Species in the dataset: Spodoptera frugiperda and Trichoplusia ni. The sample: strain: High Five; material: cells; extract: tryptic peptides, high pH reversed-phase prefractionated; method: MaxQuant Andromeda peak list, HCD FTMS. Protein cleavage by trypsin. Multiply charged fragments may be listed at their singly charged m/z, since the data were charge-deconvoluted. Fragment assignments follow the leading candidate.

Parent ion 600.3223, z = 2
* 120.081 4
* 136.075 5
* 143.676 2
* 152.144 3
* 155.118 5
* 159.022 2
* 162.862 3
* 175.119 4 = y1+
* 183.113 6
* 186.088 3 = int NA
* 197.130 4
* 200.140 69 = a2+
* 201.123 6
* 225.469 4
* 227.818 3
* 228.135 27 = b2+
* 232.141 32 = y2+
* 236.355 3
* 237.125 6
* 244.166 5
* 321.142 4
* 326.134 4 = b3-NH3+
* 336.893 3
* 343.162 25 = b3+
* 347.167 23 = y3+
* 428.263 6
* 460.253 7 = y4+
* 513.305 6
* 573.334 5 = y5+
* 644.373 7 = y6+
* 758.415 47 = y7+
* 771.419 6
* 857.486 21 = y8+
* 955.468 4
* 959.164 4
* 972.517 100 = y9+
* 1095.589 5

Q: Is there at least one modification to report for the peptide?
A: No, none.

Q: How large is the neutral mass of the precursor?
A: That works out to 1198.630 Da: (m/z − 1.00728) × 2.

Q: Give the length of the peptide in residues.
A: 11 amino acid residues.

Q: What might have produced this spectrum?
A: NIDVNALIDGR 99%

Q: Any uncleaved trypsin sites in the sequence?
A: No site was missed.

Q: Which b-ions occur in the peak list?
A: b2 and b3.

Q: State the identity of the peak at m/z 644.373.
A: The peak at m/z 644.373 is the ion y6+, which here means the last 6 residues (ALIDGR), charge 1+.

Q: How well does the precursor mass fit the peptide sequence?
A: m/z calculated: 600.3226. Resulting error: -0.5 ppm.